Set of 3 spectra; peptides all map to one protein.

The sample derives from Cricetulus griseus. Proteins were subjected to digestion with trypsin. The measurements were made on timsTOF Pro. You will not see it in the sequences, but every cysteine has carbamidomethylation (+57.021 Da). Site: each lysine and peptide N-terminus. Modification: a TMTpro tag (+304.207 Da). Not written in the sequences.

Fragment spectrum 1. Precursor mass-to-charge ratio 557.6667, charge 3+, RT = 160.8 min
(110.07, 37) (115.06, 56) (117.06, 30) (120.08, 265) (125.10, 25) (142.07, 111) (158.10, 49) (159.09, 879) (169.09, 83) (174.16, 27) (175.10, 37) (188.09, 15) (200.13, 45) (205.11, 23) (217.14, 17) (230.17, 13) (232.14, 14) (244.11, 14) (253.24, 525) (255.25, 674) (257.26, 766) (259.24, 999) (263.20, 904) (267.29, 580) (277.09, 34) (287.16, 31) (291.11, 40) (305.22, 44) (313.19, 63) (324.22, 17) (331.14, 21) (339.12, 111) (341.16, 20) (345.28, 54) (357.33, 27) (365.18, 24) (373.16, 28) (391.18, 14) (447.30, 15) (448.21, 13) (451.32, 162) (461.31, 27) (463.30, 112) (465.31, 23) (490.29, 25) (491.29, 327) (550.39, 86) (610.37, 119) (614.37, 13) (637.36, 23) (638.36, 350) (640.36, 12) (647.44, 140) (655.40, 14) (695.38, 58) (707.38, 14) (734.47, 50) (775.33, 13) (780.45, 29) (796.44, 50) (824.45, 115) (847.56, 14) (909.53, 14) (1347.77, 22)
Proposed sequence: WFWLSPVK (confidence 99%)
Peak annotations: {"immonium F": 120.08, "immonium W": 159.09, "cleaved tag": 305.22, "y3++": 324.22, "y1": 451.32, "a1": 463.30, "b1": 491.29, "y2": 550.39, "a2": 610.37, "b2": 638.36, "y3": 647.44, "y4": 734.47, "a3": 796.44, "b3": 824.45, "y5": 847.56}

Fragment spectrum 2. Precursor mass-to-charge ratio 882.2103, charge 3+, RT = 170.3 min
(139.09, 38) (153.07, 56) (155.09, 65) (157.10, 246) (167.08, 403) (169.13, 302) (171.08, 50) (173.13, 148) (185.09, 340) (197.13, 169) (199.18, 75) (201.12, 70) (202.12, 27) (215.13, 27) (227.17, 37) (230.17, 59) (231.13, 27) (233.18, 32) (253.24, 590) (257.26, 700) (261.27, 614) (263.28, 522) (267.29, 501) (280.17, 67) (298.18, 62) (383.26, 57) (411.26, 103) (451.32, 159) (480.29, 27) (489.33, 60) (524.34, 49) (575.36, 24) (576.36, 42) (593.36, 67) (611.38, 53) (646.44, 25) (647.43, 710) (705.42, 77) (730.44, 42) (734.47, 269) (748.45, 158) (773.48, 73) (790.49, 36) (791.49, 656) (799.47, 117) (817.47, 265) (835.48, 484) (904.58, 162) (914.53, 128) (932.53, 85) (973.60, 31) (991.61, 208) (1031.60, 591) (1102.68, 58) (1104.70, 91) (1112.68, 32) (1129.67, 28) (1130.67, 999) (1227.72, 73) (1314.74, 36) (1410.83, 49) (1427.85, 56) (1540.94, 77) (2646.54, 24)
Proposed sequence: LASATSPVVPSLLLSLGSPVK (confidence 99%)
Peak annotations: {"int(SP-H2O)": 167.08, "int(PV-CO)": 169.13, "int(SL-CO)": 173.13, "int(SP)": 185.09, "int(PV)": 197.13, "int(SL)": 201.12, "int(PSL-H2O)": 280.17, "int(PSL)": 298.18, "int(PSLL)": 411.26, "y1": 451.32, "b2": 489.33, "int(PSLLL)": 524.34, "b3": 576.36, "int(PVVPSL)": 593.36, "int(PSLLLS)": 611.38, "y3": 647.43, "b5-H2O": 730.44, "y4": 734.47, "b5": 748.45, "y5-H2O": 773.48, "y5": 791.49, "b6-H2O": 817.47, "b6": 835.48, "y6": 904.58, "b7-H2O": 914.53, "b7": 932.53, "y7-H2O": 973.60, "y7": 991.61, "b8": 1031.60, "a9": 1102.68, "y8": 1104.70, "b9": 1130.67, "b10": 1227.72, "b12": 1427.85}

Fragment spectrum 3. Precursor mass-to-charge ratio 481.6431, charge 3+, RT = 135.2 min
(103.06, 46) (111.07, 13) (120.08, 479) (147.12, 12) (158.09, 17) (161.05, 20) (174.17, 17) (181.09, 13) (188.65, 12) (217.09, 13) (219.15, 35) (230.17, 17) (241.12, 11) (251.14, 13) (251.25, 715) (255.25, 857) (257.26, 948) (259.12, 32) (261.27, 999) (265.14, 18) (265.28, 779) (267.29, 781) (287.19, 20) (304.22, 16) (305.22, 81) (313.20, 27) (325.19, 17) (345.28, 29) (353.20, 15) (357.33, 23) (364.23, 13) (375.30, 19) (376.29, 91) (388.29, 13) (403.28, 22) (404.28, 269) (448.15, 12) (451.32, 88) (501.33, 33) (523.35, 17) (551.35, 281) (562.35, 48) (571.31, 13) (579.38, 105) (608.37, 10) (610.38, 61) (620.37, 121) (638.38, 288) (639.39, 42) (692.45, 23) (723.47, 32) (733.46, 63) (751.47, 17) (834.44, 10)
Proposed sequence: VFSLLQK (confidence 99%)
Peak annotations: {"immonium F": 120.08, "cleaved tag": 305.22, "a1": 376.29, "y4++": 403.28, "b1": 404.28, "y1": 451.32, "a2": 523.35, "b2": 551.35, "y2-NH3": 562.35, "y2": 579.38, "a3": 610.38, "b3-H2O": 620.37, "b3": 638.38, "y3": 692.45, "a4": 723.47, "b4-H2O": 733.46, "b4": 751.47}

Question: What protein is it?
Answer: HEAT repeat-containing protein 1 (Heatr1, A0A8C2MP98).